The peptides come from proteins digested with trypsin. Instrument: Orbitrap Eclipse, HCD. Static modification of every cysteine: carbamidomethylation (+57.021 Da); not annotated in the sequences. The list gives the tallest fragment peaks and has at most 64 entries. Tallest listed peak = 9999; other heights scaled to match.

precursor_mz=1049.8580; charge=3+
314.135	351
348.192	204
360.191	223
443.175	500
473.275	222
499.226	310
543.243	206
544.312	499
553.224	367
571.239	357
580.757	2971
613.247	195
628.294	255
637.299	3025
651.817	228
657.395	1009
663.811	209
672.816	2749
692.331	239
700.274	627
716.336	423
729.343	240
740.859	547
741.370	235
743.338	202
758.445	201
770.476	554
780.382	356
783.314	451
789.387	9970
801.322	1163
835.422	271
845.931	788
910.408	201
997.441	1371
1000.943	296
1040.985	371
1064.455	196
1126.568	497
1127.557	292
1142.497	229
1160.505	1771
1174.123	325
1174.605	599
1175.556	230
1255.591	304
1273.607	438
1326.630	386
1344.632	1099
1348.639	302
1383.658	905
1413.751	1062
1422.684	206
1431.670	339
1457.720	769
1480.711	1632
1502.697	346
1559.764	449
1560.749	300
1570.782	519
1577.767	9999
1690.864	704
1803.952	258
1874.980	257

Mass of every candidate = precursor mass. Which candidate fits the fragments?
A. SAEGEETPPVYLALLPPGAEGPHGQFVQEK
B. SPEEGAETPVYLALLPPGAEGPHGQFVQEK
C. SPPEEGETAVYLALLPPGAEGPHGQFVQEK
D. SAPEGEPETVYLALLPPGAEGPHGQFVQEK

Choice B, SPEEGAETPVYLALLPPGAEGPHGQFVQEK.

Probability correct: 90%
Other possibilities: PSEEGAETPVYLALLPPGAEGPHGQFVQEK (confidence 5%)
Matched peaks (top candidate): 1577.767 = y15 | 789.387 = y15++ | 1160.505 = b11 | 1480.711 = y14 | 997.441 = b10 | 801.322 = b8 | 1344.632 = b13 | 657.395 = internal PVYLAL | 1383.658 = y13 | 845.931 = y16++ | 1457.720 = b14 | 1690.864 = y16 | 700.274 = b7 | 740.859 = y14++ | 1570.782 = b15 | 443.175 = b4 | 544.312 = internal PVYLA | 1126.568 = y10 | 783.314 = b8-H2O | 1559.764 = y15-H2O | 1273.607 = b12 | 1326.630 = y12 | 553.224 = b6-H2O | 571.239 = b6 | 780.382 = y15-H2O++ | 314.135 = b3 | 1174.123 = y22++ | 1255.591 = y11 | 1560.749 = y15-NH3 | 835.422 = y7 | 1803.952 = y17 | 1874.980 = y18 | 692.331 = y13++ | 1142.497 = b11-H2O | 360.191 = internal PVY | 473.275 = internal PVYL | 543.243 = a6 | 348.192 = internal YLA | 613.247 = internal PEEGAE